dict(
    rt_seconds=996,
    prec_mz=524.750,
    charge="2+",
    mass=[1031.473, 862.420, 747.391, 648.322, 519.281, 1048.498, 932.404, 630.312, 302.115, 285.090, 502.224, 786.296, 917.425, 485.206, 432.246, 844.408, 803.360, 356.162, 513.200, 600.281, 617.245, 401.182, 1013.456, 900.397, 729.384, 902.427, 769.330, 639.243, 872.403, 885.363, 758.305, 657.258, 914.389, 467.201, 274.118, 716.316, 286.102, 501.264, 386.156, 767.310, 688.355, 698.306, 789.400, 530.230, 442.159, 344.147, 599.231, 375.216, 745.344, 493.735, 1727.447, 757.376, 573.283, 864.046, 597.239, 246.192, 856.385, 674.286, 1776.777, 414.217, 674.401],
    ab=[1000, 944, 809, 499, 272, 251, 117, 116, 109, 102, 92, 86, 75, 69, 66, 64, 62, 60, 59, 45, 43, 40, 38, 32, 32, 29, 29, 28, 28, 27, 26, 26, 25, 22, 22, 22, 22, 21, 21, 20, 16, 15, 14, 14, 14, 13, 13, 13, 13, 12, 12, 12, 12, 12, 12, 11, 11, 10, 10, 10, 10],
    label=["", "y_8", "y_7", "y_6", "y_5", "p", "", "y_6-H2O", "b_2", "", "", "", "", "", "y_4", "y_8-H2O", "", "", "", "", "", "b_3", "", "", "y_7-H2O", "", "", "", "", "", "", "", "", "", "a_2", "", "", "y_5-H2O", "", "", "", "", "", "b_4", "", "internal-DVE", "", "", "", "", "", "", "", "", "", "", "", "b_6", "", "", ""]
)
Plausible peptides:
1. WDVESGEVK [99%]
PTMs: none | Bonds covered: 6 of 8 | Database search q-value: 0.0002 | Cleavage: one end was not made by the enzyme | Order taken from the database: E7-K9

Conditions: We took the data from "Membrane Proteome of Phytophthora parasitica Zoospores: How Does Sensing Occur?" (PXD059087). Organism(s): Phytophthora nicotianae. Sample conditions: material: zoospore flagella membrane fraction; time: zoospore stage; medium: V8 liquid medium, then 2% water agar for 7 days, zoospores released in water; extract: membrane-enriched (Mem-PER), SDS-PAGE gel band in-gel tryptic digest. Proteins were proteolysed with trypsin. Instrument | timsTOF Pro.